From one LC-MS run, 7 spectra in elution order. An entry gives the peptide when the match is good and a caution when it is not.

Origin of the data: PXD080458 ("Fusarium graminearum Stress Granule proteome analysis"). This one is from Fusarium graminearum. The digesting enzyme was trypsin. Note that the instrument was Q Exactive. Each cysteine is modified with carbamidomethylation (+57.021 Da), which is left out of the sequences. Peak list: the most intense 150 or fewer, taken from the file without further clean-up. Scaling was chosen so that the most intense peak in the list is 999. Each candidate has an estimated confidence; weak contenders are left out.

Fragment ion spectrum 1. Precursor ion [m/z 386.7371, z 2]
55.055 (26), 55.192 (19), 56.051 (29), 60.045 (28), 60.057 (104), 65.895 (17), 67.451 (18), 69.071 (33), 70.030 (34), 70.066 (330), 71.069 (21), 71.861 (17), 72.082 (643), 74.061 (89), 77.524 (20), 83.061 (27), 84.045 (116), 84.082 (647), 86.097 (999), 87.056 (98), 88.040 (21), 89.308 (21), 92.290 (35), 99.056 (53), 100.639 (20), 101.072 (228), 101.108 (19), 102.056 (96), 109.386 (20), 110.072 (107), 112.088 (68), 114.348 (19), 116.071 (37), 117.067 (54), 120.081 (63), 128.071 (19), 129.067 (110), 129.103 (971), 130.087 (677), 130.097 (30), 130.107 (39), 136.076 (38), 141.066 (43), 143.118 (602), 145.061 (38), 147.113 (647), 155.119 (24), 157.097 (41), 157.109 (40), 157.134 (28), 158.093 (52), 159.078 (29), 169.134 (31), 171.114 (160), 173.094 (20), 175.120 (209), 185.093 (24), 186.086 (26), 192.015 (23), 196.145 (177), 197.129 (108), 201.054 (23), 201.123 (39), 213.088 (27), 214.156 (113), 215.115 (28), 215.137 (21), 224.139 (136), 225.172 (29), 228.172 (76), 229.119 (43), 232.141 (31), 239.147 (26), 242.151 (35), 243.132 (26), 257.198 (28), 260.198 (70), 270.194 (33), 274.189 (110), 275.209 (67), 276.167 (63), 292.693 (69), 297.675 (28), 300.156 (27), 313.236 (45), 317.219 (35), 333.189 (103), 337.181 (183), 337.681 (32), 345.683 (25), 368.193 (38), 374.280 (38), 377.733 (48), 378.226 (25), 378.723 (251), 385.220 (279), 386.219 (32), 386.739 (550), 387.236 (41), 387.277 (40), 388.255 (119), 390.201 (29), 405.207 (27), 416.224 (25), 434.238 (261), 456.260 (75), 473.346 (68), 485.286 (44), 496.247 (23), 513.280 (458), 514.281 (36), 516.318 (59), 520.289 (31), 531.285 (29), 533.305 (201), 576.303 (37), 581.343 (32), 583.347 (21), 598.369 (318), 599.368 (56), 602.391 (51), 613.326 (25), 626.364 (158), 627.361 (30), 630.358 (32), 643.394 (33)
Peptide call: none found

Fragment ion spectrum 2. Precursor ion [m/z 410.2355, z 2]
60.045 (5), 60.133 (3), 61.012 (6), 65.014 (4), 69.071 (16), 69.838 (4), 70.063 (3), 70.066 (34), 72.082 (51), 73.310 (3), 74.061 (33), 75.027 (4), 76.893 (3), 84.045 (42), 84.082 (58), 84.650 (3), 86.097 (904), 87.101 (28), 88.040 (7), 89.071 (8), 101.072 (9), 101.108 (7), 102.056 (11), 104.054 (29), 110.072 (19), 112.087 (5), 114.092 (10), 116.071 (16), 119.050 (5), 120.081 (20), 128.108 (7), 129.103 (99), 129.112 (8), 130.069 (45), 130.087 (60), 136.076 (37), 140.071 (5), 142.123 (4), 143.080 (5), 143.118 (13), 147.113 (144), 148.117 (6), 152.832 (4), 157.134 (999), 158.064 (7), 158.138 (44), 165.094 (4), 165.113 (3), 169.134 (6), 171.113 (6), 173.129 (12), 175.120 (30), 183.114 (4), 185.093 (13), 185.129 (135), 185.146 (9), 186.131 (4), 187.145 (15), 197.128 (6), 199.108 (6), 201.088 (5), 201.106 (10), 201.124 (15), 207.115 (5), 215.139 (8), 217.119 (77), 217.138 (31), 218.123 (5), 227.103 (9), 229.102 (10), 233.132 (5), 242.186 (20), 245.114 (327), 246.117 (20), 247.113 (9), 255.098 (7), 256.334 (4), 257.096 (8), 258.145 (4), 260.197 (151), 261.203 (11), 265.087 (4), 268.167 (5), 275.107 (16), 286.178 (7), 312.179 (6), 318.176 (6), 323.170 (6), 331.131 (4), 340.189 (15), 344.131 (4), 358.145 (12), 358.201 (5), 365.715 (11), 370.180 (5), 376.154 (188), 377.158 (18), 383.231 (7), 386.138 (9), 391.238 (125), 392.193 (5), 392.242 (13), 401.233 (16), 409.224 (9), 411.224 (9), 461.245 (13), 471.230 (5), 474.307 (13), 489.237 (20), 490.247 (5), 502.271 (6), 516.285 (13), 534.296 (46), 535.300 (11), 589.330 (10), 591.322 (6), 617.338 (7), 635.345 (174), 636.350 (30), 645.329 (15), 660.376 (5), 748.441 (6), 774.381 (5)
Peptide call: not identified

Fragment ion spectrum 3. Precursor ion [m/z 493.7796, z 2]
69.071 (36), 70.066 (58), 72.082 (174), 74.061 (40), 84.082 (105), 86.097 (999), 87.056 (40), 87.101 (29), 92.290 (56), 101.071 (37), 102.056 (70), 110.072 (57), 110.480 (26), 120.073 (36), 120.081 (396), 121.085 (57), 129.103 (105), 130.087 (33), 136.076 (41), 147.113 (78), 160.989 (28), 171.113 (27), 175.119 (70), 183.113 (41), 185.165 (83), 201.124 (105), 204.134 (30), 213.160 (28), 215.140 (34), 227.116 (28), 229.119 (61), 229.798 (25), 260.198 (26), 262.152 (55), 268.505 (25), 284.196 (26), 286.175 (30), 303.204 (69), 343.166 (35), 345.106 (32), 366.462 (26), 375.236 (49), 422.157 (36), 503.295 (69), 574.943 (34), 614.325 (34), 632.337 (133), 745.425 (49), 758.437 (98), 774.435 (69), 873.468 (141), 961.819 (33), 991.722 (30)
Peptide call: LDNDLLGVK
ID confidence: likely, 70%
Could also be: none close
Fragment assignments:
ion	m/z
y1	147.113
y3	303.204
y7	758.437
y8	873.468
b2	229.119
b3	343.166
y1-H2O	129.103
y1-NH3	130.087
y3-NH3	286.175
a2	201.124
internal LG	171.113
internal LLG	284.196
internal DND	345.106
Imm-V	72.082
Imm-K-NH3	84.082
Imm-L/I	86.097
Imm-N	87.056
Imm-L/I 13C	87.101

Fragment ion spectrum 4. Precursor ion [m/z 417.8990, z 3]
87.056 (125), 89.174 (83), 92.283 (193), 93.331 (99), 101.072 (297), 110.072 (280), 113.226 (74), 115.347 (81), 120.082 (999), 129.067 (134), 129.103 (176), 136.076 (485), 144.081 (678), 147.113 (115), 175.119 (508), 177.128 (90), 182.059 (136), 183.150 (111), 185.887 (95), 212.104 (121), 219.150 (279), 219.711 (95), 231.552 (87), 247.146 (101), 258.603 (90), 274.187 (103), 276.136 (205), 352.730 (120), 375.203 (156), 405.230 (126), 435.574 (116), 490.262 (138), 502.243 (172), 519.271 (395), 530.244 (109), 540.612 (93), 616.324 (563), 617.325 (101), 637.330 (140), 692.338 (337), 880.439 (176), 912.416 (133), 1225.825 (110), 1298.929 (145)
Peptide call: unknown

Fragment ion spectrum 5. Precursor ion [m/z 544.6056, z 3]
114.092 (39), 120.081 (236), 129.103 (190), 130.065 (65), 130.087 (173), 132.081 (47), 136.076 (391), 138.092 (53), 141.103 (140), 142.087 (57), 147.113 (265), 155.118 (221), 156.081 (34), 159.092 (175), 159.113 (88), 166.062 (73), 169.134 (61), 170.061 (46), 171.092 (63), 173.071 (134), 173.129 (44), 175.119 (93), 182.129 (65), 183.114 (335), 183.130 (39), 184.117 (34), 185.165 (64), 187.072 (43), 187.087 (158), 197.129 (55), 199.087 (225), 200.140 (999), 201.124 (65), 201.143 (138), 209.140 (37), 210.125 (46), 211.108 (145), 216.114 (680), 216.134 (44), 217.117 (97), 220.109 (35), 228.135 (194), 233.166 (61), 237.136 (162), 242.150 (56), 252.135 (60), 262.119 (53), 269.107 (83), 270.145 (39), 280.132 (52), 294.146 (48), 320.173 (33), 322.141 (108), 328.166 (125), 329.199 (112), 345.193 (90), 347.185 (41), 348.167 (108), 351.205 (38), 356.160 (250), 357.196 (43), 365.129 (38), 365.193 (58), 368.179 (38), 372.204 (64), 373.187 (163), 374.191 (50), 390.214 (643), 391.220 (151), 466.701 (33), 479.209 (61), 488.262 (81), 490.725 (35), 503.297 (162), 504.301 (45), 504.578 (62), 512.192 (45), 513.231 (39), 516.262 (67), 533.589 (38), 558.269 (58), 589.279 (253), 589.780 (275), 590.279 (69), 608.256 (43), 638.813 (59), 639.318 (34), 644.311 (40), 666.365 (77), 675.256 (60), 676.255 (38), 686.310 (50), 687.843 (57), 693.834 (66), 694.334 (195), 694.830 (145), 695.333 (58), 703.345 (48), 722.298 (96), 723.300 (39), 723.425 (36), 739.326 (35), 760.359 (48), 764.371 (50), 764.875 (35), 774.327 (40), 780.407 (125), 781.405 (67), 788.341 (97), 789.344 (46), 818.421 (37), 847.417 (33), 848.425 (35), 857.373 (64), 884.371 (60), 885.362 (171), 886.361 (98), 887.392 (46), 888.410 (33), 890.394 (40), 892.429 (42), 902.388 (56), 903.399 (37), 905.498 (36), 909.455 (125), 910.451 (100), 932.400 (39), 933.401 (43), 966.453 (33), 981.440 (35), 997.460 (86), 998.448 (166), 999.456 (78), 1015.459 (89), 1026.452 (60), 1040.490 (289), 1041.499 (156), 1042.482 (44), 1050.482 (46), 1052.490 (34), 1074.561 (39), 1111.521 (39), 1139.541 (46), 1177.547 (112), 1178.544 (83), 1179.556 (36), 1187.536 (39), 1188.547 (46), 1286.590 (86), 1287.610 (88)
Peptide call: no reliable match

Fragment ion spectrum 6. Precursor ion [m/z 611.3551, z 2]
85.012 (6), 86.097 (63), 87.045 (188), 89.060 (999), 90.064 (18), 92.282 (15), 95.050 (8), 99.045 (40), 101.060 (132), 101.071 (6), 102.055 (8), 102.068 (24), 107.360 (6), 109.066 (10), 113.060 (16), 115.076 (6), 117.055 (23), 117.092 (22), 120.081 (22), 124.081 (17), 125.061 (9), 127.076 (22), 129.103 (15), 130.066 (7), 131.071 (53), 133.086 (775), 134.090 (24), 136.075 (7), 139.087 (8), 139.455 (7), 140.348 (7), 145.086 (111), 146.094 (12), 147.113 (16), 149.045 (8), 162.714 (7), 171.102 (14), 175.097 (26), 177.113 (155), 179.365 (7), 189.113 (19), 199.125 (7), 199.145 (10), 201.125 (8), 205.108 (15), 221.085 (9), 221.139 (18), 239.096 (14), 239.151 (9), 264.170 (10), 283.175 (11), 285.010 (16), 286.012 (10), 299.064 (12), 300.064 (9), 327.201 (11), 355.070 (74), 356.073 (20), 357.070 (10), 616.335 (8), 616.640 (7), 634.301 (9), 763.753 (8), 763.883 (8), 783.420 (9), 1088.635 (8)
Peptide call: not identified

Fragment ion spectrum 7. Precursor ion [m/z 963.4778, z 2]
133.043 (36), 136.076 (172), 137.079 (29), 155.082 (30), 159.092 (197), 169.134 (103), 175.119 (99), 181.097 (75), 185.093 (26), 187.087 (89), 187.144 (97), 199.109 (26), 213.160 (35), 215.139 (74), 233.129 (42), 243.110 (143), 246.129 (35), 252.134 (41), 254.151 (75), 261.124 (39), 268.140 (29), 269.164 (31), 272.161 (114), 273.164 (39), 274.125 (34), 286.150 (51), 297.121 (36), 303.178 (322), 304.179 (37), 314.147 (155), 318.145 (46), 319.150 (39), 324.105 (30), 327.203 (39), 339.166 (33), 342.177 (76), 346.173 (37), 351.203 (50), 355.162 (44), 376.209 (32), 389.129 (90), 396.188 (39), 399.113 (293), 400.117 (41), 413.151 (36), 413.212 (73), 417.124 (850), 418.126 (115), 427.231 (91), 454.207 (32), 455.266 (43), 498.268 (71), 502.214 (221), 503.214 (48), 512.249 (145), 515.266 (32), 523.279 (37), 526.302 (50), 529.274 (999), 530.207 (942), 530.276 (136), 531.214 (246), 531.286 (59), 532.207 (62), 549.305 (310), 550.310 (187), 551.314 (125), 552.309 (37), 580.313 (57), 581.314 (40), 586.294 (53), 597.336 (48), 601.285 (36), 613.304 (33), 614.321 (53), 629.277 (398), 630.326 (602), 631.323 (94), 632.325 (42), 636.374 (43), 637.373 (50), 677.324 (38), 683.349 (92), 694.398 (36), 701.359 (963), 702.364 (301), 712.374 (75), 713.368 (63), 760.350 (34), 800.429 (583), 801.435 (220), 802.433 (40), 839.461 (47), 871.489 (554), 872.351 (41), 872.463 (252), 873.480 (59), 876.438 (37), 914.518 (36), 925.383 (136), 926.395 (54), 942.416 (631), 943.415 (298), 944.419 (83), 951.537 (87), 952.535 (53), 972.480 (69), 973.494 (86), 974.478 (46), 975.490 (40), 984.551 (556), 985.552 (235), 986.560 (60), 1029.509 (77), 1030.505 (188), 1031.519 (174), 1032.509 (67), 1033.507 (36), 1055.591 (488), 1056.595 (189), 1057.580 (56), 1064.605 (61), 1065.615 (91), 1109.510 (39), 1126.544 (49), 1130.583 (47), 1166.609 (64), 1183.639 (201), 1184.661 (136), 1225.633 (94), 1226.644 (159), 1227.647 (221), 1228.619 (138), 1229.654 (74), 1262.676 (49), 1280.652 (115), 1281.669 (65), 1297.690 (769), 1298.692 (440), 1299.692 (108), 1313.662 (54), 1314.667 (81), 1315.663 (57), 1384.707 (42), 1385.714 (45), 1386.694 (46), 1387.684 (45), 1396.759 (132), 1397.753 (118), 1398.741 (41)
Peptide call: unassigned